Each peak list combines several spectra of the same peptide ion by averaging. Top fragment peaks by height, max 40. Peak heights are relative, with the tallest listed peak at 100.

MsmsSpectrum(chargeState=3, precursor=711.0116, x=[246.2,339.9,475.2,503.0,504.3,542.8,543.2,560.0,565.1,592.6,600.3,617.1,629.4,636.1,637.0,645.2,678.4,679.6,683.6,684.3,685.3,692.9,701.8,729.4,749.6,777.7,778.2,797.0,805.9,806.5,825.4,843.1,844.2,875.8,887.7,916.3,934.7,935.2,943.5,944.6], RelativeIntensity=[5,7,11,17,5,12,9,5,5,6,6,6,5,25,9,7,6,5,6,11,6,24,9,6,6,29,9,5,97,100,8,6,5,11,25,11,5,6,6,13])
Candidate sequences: {"ENGGYGGLLSVVFHNPEDAR": "99%"}
Modifications: none; Chemical formula: C93H139N27O31; Calculated monoisotopic mass: 2130.0130 Da; Species: Schizosaccharomyces pombe
Peak labels: 246.2 [y2]; 475.2 [b10++]; 542.8 [y9++]; 636.1 [y11++]; 684.3 [y6-NH3]; 685.3 [y6-NH3 M+1]; 777.7 [y14++]; 805.9 [y15++]; 887.7 [y16++]; 916.3 [y17++]; 943.5 [b18++]; 944.6 [y18++]

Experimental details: Sample: Schizosaccharomyces pombe. The method of fragmentation was CID. MS2 resolution: low (0.5 m/z tolerance).